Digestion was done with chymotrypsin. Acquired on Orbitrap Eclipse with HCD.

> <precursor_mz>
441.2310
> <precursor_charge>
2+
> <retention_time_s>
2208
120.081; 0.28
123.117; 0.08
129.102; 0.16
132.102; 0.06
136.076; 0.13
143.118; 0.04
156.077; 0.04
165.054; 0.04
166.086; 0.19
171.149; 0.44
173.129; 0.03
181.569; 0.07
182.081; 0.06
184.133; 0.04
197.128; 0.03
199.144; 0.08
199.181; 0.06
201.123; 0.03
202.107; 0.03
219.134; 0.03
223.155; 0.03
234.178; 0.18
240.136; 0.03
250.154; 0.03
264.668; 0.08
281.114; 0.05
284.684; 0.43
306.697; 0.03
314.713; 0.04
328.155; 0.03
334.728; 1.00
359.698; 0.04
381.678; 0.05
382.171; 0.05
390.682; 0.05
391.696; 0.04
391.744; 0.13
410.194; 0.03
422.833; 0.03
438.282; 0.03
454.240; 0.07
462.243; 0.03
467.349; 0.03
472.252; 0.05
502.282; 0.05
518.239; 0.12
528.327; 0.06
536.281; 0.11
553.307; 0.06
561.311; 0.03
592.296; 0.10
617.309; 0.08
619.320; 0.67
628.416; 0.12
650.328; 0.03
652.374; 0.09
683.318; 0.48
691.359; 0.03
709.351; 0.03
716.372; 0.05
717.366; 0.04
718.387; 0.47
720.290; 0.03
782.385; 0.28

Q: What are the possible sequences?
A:
* VVM[Oxidation]RVDF, 0.99

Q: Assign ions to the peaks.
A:
F immonium 120.081
y1 166.086
a2 171.149
b2 199.144
y2 281.114
y6-CH4SO^2+ 359.698
y6^2+ 391.696
b4-CH4SO 438.282
b4 502.282
M[Oxidation]RVD internal 518.239
y4 536.281
y5-CH4SO 619.320
b6-CH4SO 652.374
y5 683.318
b6 716.372
y6-CH4SO 718.387
y6 782.385

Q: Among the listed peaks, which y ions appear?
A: y1, y2, y4, y5 and y6.

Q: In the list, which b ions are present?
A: b2, b4 and b6.

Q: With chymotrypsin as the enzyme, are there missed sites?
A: Missed cleavages: none.